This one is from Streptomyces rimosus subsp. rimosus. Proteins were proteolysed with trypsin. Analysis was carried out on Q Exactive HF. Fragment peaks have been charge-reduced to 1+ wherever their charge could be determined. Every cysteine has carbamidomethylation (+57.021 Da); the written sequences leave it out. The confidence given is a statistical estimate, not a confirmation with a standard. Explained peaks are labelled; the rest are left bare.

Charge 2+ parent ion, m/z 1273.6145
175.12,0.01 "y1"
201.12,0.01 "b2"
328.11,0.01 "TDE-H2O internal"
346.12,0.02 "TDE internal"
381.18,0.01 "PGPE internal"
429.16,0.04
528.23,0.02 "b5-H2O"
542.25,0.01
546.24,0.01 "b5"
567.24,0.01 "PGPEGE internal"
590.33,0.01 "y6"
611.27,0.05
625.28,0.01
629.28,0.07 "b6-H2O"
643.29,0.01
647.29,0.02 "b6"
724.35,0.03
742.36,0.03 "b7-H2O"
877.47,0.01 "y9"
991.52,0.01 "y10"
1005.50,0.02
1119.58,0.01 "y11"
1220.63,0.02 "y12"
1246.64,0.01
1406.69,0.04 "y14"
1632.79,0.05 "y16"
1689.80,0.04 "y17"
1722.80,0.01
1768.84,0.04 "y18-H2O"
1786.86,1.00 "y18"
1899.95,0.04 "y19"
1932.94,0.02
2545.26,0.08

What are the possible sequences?
TVTDETIPGPEGETQNSSLTTAAAR
Est. probability: 99%

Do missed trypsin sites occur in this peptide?
No missed cleavages.

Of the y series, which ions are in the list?
y1, y6, y9, y10, y11, y12, y14, y16, y17, y18 and y19.